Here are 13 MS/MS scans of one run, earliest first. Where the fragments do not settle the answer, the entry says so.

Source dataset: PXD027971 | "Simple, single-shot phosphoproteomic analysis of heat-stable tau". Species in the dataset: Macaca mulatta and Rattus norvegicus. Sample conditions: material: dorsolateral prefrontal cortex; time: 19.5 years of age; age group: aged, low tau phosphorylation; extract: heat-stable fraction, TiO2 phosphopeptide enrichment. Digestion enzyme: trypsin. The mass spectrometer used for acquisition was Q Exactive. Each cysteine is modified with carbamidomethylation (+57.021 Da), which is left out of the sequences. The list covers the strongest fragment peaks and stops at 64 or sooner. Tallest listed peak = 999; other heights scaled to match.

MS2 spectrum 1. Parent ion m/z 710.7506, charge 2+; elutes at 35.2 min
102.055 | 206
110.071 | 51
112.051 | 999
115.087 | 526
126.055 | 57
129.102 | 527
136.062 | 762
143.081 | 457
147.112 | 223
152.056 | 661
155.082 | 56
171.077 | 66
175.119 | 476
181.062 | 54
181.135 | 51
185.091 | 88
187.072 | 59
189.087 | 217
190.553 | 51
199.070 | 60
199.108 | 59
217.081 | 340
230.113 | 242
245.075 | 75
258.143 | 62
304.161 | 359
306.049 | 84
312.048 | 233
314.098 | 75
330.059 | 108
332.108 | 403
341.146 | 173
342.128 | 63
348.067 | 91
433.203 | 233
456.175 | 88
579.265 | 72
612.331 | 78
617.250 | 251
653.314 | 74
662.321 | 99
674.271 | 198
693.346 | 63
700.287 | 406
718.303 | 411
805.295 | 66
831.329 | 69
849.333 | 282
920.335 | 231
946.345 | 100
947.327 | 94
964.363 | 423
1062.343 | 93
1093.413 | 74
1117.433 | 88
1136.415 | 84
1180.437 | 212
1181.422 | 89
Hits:
* AASEDMTS[Phospho]DEER [95%]
Neutral mass: 1419.487 Da
Marked peaks:
m/z 115.09: a2
m/z 175.12: y1
m/z 143.08: b2
m/z 964.36: y8-H3PO4
m/z 718.30: y6-H3PO4
m/z 332.11: internal SED
m/z 304.16: y2
m/z 849.33: y7-H3PO4
m/z 617.25: y5-H3PO4
m/z 230.11: b3
m/z 433.20: y3
m/z 1180.44: y10-H3PO4
m/z 102.06: imm(E)
m/z 341.15: b4-H2O
m/z 1062.34: y8
m/z 456.18: b5-H2O
m/z 314.10: internal SED-H2O
m/z 1093.41: y9-H3PO4

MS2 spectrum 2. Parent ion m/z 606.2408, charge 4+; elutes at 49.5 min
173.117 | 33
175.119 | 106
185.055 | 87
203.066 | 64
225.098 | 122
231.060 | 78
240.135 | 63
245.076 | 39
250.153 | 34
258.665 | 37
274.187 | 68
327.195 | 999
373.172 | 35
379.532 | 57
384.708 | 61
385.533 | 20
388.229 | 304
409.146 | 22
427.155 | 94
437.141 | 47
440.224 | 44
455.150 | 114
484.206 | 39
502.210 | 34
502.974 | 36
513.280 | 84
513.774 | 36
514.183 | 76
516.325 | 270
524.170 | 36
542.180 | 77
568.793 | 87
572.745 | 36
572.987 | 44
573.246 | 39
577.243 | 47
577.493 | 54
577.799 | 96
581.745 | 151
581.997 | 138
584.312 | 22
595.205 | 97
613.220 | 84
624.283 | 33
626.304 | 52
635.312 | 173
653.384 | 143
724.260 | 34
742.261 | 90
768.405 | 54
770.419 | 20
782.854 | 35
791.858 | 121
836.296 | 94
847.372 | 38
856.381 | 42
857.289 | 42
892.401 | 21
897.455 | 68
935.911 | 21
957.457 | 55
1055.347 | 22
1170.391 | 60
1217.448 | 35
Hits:
* DDSHSAEDS[Phospho]EDEKEDHKNVR [99%]
Neutral mass: 2420.934 Da
Marked peaks:
m/z 327.20: y5²⁺
m/z 388.23: y3
m/z 516.33: y4
m/z 635.31: y10²⁺
m/z 581.75: prec-H3PO4⁴⁺
m/z 653.38: y5
m/z 582.00: prec-H3PO4⁴⁺+i
m/z 225.10: internal SH
m/z 791.86: y13-H3PO4²⁺
m/z 455.15: b4
m/z 175.12: y1
m/z 595.21: b6-H2O
m/z 577.80: y9²⁺
m/z 427.16: a4
m/z 836.30: b15-H3PO4²⁺
m/z 742.26: b7
m/z 568.79: y9-H2O²⁺
m/z 613.22: b6
m/z 513.28: y8²⁺
m/z 231.06: b2
m/z 542.18: b5
m/z 897.46: y7
m/z 274.19: y2
m/z 203.07: a2
m/z 384.71: y6²⁺
m/z 768.41: y6
m/z 626.30: y10-H2O²⁺
m/z 437.14: b4-H2O
m/z 440.22: y7-H2O²⁺
m/z 857.29: b8
m/z 856.38: y14-H3PO4²⁺
m/z 245.08: internal ED
m/z 258.67: y4²⁺
m/z 524.17: b5-H2O
m/z 373.17: internal DEK
m/z 250.15: y4-NH3²⁺
m/z 502.21: internal EDEK
m/z 1055.35: b10-H3PO4
m/z 385.53: y9³⁺

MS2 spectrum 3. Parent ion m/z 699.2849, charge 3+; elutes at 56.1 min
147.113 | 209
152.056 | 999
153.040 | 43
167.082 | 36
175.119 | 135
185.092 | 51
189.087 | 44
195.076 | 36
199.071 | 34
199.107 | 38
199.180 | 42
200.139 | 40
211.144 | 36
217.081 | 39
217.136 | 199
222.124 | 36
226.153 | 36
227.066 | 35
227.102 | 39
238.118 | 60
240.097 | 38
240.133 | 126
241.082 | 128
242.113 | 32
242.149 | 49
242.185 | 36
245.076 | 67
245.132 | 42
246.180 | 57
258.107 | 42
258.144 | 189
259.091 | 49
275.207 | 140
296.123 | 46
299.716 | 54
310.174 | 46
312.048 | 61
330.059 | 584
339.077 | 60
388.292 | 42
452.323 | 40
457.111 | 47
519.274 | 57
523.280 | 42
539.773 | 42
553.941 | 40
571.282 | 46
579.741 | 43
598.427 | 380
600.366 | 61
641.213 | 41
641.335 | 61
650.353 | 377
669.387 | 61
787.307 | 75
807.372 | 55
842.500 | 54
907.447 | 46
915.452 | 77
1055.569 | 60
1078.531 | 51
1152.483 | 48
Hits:
* KES[Phospho]ESEDS[Phospho]SDDEPLIKK [30%]
* KES[Phospho]ESEDSS[Phospho]DDEPLIKK [30%]
* KESES[Phospho]EDS[Phospho]SDDEPLIKK [20%]
* KESES[Phospho]EDSS[Phospho]DDEPLIKK [15%]
Neutral mass: 2094.833 Da
Marked peaks for the first candidate:
m/z 598.43: y5
m/z 147.11: y1
m/z 258.14: b2
m/z 275.21: y2
m/z 240.13: b2-H2O
m/z 787.31: b7-H3PO4
m/z 842.50: y7
m/z 299.72: y5²⁺
m/z 388.29: y3
m/z 641.21: b5
m/z 452.32: internal PLIK

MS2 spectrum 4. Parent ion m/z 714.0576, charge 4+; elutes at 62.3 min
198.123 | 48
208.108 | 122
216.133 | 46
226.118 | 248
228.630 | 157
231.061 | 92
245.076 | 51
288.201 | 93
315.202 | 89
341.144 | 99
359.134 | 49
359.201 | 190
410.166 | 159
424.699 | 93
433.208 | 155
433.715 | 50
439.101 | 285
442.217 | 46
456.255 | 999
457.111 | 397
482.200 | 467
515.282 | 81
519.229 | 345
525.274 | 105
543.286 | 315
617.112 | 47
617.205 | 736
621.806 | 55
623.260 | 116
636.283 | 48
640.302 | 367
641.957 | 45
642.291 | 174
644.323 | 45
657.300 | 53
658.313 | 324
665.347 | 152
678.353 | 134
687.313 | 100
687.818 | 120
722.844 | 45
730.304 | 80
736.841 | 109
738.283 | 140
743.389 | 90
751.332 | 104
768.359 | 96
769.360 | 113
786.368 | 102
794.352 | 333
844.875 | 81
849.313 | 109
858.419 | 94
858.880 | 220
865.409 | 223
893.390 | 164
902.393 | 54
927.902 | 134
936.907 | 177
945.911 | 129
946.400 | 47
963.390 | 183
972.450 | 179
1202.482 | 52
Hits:
* LGSKEEVDEDRDVDESSPQDS[Phospho]PPSR [99%]
Neutral mass: 2852.201 Da
Marked peaks:
m/z 456.26: y4
m/z 482.20: y8²⁺
m/z 640.30: y6-H3PO4
m/z 794.35: b14²⁺
m/z 226.12: internal PQ
m/z 865.41: y8-H3PO4
m/z 858.88: b15²⁺
m/z 359.20: y3
m/z 963.39: y8
m/z 936.91: b17-H2O²⁺
m/z 893.39: b16-H2O²⁺
m/z 228.63: y4²⁺
m/z 433.21: y8-H3PO4²⁺
m/z 738.28: y6
m/z 945.91: b17²⁺
m/z 687.82: b12²⁺+i
m/z 623.26: y5
m/z 736.84: b13²⁺
m/z 849.31: y7-NH3
m/z 525.27: y5-H3PO4
m/z 687.31: b12²⁺
m/z 341.14: internal PQD
m/z 768.36: y7-H3PO4
m/z 858.42: b8
m/z 743.39: b7
m/z 515.28: b5
m/z 902.39: b16²⁺
m/z 245.08: internal DE
m/z 198.12: internal PQ-CO
m/z 216.13: internal SK
m/z 644.32: b6

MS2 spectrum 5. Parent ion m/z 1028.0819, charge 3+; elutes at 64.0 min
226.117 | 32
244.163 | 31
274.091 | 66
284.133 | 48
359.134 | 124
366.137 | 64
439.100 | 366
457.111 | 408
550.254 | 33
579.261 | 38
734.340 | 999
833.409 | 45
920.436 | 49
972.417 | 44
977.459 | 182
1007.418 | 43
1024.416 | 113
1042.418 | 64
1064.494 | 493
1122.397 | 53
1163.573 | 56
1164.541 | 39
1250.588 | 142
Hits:
* EDKS[Phospho]PSEESAPTTS[Phospho]PESVSGSVPSSGSSGR [50%]
* EDKSPS[Phospho]EESAPTTS[Phospho]PESVSGSVPSSGSSGR [10%]
* EDKS[Phospho]PSEESAPTT[Phospho]SPESVSGSVPSSGSSGR [5%]
* EDKS[Phospho]PSEES[Phospho]APTTSPESVSGSVPSSGSSGR [5%]
Neutral mass: 3081.224 Da
Marked peaks for the first candidate:
m/z 734.34: y8
m/z 1064.49: y12
m/z 977.46: y11
m/z 1250.59: y14
m/z 1042.42: b10-H3PO4
m/z 1163.57: y13
m/z 1122.40: b10-H2O
m/z 920.44: y10
m/z 833.41: y9
m/z 550.25: y6

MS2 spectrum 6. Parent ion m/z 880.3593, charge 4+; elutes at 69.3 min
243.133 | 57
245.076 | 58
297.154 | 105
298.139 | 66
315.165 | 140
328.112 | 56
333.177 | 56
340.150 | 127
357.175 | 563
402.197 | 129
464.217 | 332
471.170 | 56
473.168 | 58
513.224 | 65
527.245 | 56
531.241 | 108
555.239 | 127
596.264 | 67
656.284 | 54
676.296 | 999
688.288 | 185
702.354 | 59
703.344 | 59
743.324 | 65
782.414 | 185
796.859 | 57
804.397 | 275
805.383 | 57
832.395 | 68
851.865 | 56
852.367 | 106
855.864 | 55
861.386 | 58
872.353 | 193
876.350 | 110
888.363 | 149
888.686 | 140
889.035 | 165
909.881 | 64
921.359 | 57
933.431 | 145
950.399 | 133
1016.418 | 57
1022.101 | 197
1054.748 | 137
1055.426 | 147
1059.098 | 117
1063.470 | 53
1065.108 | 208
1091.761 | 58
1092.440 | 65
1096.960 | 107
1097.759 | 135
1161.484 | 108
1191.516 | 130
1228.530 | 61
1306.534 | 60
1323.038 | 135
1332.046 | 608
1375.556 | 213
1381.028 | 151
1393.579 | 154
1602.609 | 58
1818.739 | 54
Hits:
* NLESEGKPEDEGS[Phospho]TEDEAKSDEEEKPDMEGK [45%]
* NLESEGKPEDEGST[Phospho]EDEAKSDEEEKPDMEGK [25%]
* NLESEGKPEDEGSTEDEAKS[Phospho]DEEEKPDMEGK [25%]
Neutral mass: 3517.408 Da
Marked peaks for the first candidate:
m/z 676.30: y6
m/z 1332.05: y24-H3PO4²⁺
m/z 357.18: b3
m/z 464.22: y4
m/z 804.40: y7
m/z 1375.56: y12-H2O
m/z 688.29: y12-H2O²⁺
m/z 1393.58: y12
m/z 1381.03: y24²⁺
m/z 933.43: y8
m/z 315.17: y3-H2O
m/z 1054.75: y28³⁺
m/z 1097.76: y29³⁺
m/z 950.40: b18-H3PO4²⁺
m/z 1191.52: y10
m/z 402.20: internal SEGK
m/z 340.15: b3-NH3
m/z 555.24: b5-H2O
m/z 1161.48: y21-H3PO4²⁺
m/z 1096.96: y20-H3PO4²⁺
m/z 852.37: y15-H2O²⁺
m/z 596.26: y10²⁺
m/z 909.88: y16-H2O²⁺
m/z 1228.53: b11
m/z 1306.53: y11
m/z 473.17: internal PDME
m/z 245.08: internal ED
m/z 861.39: y15²⁺
m/z 243.13: internal LE
m/z 796.86: y14²⁺
m/z 471.17: internal PEDE
m/z 333.18: y3
m/z 855.86: prec-H3PO4⁴⁺
m/z 1818.74: y16-H2O

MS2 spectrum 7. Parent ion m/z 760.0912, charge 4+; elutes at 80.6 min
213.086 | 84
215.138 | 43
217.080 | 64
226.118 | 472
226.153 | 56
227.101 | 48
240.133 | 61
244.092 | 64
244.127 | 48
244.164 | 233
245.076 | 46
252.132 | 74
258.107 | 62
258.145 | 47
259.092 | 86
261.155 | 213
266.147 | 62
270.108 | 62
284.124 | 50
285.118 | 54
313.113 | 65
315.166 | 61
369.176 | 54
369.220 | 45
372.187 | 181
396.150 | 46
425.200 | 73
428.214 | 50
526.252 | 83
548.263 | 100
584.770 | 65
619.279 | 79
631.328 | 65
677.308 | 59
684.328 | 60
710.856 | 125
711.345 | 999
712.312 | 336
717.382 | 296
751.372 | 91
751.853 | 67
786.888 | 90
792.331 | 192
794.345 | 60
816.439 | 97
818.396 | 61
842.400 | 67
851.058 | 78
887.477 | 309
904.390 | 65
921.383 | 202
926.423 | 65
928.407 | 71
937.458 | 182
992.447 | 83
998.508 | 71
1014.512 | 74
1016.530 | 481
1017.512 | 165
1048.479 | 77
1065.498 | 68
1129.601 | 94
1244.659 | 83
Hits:
* ATAQPPTETGES[Phospho]SQAEENIEAVDETKPK [25%]
* ATAQPPTETGESS[Phospho]QAEENIEAVDETKPK [20%]
* ATAQPPT[Phospho]ETGESSQAEENIEAVDETKPK [20%]
* ATAQPPTET[Phospho]GESSQAEENIEAVDETKPK [20%]
Neutral mass: 3036.336 Da
Marked peaks for the first candidate:
m/z 1016.53: y9
m/z 226.12: b3-H2O
m/z 887.48: y8
m/z 717.38: y6
m/z 244.16: y2
m/z 372.19: b4
m/z 816.44: y7
m/z 1129.60: y10
m/z 751.37: y13²⁺
m/z 786.89: y14²⁺
m/z 526.25: internal PPTET
m/z 425.20: internal PPTE
m/z 998.51: y9-H2O
m/z 1065.50: b11-H2O
m/z 842.40: y15-NH3²⁺
m/z 226.15: y2-H2O
m/z 428.21: internal NIEA
m/z 244.13: b3

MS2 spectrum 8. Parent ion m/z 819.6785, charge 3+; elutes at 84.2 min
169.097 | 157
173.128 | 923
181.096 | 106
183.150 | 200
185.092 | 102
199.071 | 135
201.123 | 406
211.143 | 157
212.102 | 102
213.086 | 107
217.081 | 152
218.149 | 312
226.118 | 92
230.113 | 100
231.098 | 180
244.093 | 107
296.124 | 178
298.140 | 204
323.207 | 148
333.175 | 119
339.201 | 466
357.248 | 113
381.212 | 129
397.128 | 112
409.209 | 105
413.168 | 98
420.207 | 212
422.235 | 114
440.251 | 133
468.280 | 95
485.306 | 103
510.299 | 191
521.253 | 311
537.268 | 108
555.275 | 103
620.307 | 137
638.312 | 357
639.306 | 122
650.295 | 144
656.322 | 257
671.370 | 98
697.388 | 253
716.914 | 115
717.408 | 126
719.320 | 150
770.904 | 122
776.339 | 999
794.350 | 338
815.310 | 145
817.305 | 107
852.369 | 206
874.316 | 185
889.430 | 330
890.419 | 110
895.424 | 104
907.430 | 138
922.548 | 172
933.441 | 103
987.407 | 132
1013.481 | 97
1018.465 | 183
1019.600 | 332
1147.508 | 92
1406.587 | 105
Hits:
* ESPLQTPAEDGSEELGS[Phospho]ETSDAK [99%]
Neutral mass: 2456.014 Da
Marked peaks:
m/z 776.34: y8-H3PO4
m/z 339.20: internal PLQ
m/z 201.12: y2-NH3
m/z 638.31: b6-H2O
m/z 889.43: y9-H3PO4
m/z 218.15: y2
m/z 521.25: y5
m/z 656.32: b6
m/z 420.21: y4
m/z 852.37: y17-H3PO4²⁺
m/z 298.14: internal PAE
m/z 183.15: internal PL-CO
m/z 874.32: y8
m/z 1018.47: y10-H3PO4
m/z 231.10: internal ET
m/z 296.12: b3-H2O
m/z 169.10: internal PA
m/z 211.14: internal PL
m/z 217.08: b2
m/z 719.32: y7-H3PO4
m/z 650.30: y6
m/z 199.07: b2-H2O
m/z 440.25: internal PLQT
m/z 987.41: y9
m/z 333.18: y3
m/z 537.27: b5-H2O
m/z 213.09: internal ET-H2O
m/z 1406.59: y14-H3PO4
m/z 409.21: b4-H2O
m/z 555.28: b5
m/z 212.10: internal QT-H2O
m/z 185.09: internal SP
m/z 230.11: internal QT
m/z 413.17: internal PAED
m/z 1147.51: y11-H3PO4

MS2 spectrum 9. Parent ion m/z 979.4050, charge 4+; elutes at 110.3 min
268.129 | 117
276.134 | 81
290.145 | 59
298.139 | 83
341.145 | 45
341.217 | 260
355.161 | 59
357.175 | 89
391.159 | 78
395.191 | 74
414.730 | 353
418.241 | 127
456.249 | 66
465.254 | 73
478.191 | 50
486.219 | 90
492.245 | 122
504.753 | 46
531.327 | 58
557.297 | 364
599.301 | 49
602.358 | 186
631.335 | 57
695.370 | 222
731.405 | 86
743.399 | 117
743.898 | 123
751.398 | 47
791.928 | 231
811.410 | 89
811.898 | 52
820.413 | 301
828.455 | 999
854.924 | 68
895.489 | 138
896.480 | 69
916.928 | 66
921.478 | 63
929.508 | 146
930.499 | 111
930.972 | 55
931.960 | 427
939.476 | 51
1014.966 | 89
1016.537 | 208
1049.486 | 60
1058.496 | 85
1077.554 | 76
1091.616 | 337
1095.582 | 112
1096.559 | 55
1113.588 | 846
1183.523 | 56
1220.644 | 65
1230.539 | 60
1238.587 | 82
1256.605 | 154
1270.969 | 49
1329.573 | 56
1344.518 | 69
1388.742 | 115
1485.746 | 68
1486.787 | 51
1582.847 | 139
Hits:
* GFADSLEQTNHEKDS[Phospho]ESS[Phospho]NDDTSFPSTPEAIKDR [10%]
* GFADSLEQTNHEKDSES[Phospho]S[Phospho]NDDTSFPSTPEAIKDR [10%]
* GFADSLEQTNHEKDS[Phospho]ES[Phospho]SNDDTSFPSTPEAIKDR [10%]
* GFADSLEQTNHEKDSES[Phospho]SNDDTS[Phospho]FPSTPEAIKDR [5%]
Neutral mass: 3913.591 Da
Marked peaks for the first candidate:
m/z 828.46: y7
m/z 1113.59: y10
m/z 557.30: y10²⁺
m/z 414.73: y7²⁺
m/z 1016.54: y9
m/z 602.36: y5
m/z 929.51: y8
m/z 418.24: y3
m/z 1095.58: y10-H2O
m/z 731.41: y6
m/z 298.14: internal PEA
m/z 276.13: b3
m/z 391.16: b4
m/z 465.25: y8²⁺
m/z 456.25: y8-H2O²⁺
m/z 290.15: y2
m/z 531.33: y4
m/z 1329.57: b12
m/z 1096.56: y10-NH3
m/z 478.19: b5

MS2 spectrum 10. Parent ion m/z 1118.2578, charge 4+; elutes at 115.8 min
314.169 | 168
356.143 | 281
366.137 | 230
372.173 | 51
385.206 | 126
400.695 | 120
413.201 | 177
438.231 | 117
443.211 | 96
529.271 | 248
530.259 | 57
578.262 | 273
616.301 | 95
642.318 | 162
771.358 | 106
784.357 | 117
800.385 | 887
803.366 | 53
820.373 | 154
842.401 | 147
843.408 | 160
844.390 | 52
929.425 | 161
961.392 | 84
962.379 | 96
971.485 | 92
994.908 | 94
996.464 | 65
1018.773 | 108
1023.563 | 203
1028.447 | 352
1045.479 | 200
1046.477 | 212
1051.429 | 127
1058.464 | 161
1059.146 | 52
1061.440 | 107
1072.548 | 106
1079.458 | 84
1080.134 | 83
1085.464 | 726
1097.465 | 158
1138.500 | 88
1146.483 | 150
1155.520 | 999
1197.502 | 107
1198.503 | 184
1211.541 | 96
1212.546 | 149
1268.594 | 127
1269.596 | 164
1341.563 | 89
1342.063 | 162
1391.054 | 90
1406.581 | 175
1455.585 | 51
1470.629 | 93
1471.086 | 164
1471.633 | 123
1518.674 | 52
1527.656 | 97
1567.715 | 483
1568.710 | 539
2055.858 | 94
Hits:
* EFQTGKEPQPS[Phospho]PPAQETGYSTLAQSYPSDLPEEPSSPQER [30%]
* EFQTGKEPQPSPPAQETGYSTLAQSY[Phospho]PSDLPEEPSSPQER [20%]
* EFQTGKEPQPSPPAQETGY[Phospho]STLAQSYPSDLPEEPSSPQER [15%]
* EFQTGKEPQPSPPAQETGYS[Phospho]TLAQSYPSDLPEEPSSPQER [5%]
Neutral mass: 4469.002 Da
Marked peaks for the first candidate:
m/z 1155.52: y10
m/z 800.39: y7
m/z 1568.71: y14+i
m/z 1567.72: y14
m/z 1028.45: b9-NH3
m/z 356.14: internal PEE
m/z 578.26: y10²⁺
m/z 529.27: y4
m/z 1046.48: b9+i
m/z 1045.48: b9
m/z 413.20: internal PSDL
m/z 1406.58: b12
m/z 1269.60: y23²⁺
m/z 1058.46: y9
m/z 929.43: y8
m/z 820.37: b7
m/z 1268.59: y11
m/z 1471.63: y13+i
m/z 400.70: y7²⁺
m/z 784.36: y14²⁺
m/z 1211.54: b11-H3PO4
m/z 616.30: y5
m/z 1470.63: y13
m/z 1138.50: y10-NH3
m/z 803.37: b7-NH3

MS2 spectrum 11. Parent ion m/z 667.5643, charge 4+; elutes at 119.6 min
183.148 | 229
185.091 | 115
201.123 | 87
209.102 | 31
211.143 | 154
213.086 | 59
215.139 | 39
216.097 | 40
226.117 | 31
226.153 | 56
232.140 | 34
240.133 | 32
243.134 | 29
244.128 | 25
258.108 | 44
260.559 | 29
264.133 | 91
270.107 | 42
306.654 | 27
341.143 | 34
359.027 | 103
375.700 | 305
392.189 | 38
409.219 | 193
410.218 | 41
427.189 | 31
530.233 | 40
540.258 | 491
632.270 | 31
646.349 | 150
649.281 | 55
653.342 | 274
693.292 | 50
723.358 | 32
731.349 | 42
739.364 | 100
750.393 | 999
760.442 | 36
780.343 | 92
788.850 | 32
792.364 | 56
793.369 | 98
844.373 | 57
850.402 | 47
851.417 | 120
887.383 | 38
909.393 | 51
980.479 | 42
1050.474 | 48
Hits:
* SGAQTPKS[Phospho]PPEHYVQETPLMFSR [55%]
* SGAQT[Phospho]PKSPPEHYVQETPLMFSR [35%]
Neutral mass: 2666.228 Da
Marked peaks for the first candidate:
m/z 750.39: y6
m/z 540.26: y4
m/z 375.70: y6²⁺
m/z 653.34: y5
m/z 183.15: internal PL-CO
m/z 409.22: y3
m/z 211.14: internal PL
m/z 739.36: b8-H3PO4
m/z 780.34: b14²⁺
m/z 844.37: b15²⁺
m/z 226.15: internal PK
m/z 649.28: b12²⁺
m/z 258.11: internal QE
m/z 980.48: y8
m/z 216.10: b3
m/z 392.19: y3-NH3
m/z 427.19: b5-H2O

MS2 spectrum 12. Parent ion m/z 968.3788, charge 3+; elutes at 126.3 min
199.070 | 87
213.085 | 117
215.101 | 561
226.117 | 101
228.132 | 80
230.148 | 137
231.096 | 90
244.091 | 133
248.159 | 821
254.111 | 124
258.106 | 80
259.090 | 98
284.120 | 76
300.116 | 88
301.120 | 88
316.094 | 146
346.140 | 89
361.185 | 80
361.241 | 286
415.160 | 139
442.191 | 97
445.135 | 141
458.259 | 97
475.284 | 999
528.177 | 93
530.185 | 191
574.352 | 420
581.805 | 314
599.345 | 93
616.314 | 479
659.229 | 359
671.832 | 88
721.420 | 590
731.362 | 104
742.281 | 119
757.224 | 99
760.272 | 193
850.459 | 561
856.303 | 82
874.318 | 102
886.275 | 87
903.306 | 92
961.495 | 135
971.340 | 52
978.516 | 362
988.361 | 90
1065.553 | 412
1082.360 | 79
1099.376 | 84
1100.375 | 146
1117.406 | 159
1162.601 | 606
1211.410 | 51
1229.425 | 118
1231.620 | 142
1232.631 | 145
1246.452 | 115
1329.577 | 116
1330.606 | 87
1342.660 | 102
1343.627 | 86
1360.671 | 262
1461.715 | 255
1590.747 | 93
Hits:
* DVMS[Phospho]DETNNEETES[Phospho]PSQEFVNITK [90%]
* DVMSDET[Phospho]NNEETES[Phospho]PSQEFVNITK [10%]
Neutral mass: 2902.115 Da
Marked peaks for the first candidate:
m/z 475.28: y4
m/z 248.16: y2
m/z 1162.60: y10
m/z 721.42: y6
m/z 850.46: y7
m/z 215.10: b2
m/z 616.31: y11-H3PO4²⁺
m/z 574.35: y5
m/z 1065.55: y9
m/z 978.52: y8
m/z 659.23: b6-H3PO4
m/z 581.81: y10²⁺
m/z 361.24: y3
m/z 1360.67: y12-H3PO4
m/z 1461.72: y13-H3PO4
m/z 760.27: b7-H3PO4
m/z 530.19: b5-H3PO4
m/z 1117.41: b10-H3PO4
m/z 1232.63: y11-H3PO4+i
m/z 1231.62: y11-H3PO4
m/z 415.16: b4-H3PO4
m/z 230.15: y2-H2O
m/z 961.50: y8-NH3
m/z 244.09: internal NE
m/z 213.09: internal ET-H2O
m/z 1246.45: b11-H3PO4
m/z 731.36: y13-H3PO4²⁺
m/z 874.32: b8-H3PO4
m/z 259.09: internal EE
m/z 442.19: internal PSQE
m/z 458.26: y4-NH3
m/z 1590.75: y14-H3PO4
m/z 231.10: internal ET
m/z 988.36: b9-H3PO4
m/z 346.14: b3
m/z 258.11: internal QE
m/z 228.13: internal NI
m/z 361.19: internal FVN

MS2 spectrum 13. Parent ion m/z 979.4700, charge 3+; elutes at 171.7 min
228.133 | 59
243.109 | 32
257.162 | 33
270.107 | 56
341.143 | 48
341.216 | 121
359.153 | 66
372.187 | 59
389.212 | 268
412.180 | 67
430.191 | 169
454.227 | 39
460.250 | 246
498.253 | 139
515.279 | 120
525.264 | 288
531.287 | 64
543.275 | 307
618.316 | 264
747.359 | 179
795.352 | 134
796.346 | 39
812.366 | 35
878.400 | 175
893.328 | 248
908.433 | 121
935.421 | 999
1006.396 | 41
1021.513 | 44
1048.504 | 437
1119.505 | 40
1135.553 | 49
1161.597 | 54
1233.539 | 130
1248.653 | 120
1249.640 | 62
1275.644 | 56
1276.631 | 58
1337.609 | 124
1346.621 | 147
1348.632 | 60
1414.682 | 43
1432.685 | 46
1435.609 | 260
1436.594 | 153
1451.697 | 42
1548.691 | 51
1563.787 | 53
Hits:
* AGTEALPDGLS[Phospho]VEDILNLLGMESAANQK [99%]
Neutral mass: 2935.388 Da
Marked peaks:
m/z 935.42: y9
m/z 1048.50: y10
m/z 543.28: b6
m/z 525.26: b6-H2O
m/z 389.21: y3
m/z 618.32: y6
m/z 1435.61: b14
m/z 460.25: y4
m/z 747.36: y7
m/z 878.40: y8
m/z 430.19: b5
m/z 1337.61: b14-H3PO4
m/z 341.22: internal ILN
m/z 515.28: a6
m/z 412.18: b5-H2O
m/z 359.15: b4
m/z 531.29: y5
m/z 228.13: internal LN
m/z 372.19: y3-NH3
m/z 1275.64: y12
m/z 270.11: internal PDG
m/z 1161.60: y11
m/z 1563.79: b16-H3PO4
m/z 1548.69: b15
m/z 341.14: b4-H2O
m/z 812.37: b9
m/z 257.16: y2-H2O
m/z 243.11: internal NQ